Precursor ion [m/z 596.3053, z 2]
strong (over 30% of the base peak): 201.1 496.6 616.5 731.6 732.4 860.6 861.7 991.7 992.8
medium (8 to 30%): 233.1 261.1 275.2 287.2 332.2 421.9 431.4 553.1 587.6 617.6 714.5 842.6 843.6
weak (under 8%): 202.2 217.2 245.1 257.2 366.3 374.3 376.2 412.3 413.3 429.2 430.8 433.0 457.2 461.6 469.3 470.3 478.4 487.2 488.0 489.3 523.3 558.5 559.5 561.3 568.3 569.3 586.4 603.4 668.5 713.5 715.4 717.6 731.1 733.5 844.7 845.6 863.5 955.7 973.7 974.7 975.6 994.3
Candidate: SLMENGEGVKK, 99%
Elemental formula: C49H86N14O18S
Monoisotopic mass: 1190.5965 Da
Precursor mass error: -0.4 ppm
Matched intensity: 73%
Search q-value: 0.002
Order not fixed by the main ion series: N5-E7
Assignments: b2+ 201.1, y2-H2O+ 257.2, y2+ 275.2, b3+ 332.2, y3+ 374.3, y8-H2O++ 421.9, y4+ 431.4, y9++ 496.6, y10++ 553.1, b5-NH3+ 558.5, parent-H2O++ 587.6, y7-H2O+ 713.5, y7-NH3+ 714.5, y7-NH3+ iso1 715.4, y7+ 731.6, y7+ iso1 732.4, y8-H2O+ 842.6, y8-H2O+ iso1 843.6, y8+ 860.6, y8+ iso1 861.7, y9-H2O+ 973.7, y9-H2O+ iso1 974.7, y9+ 991.7, y9+ iso1 992.8

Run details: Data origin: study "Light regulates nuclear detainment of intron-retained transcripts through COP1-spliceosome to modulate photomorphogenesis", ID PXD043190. This one is from Arabidopsis thaliana. Recorded for this sample: genotype: DCS4 overexpression (Flag tag); treatment: immunoprecipitation bait DCS4 (Flag tag). The peptides result from digestion with trypsin. How were the spectra acquired? On Orbitrap Fusion, using HCD. Fragment m/z values are accurate only to about 0.5.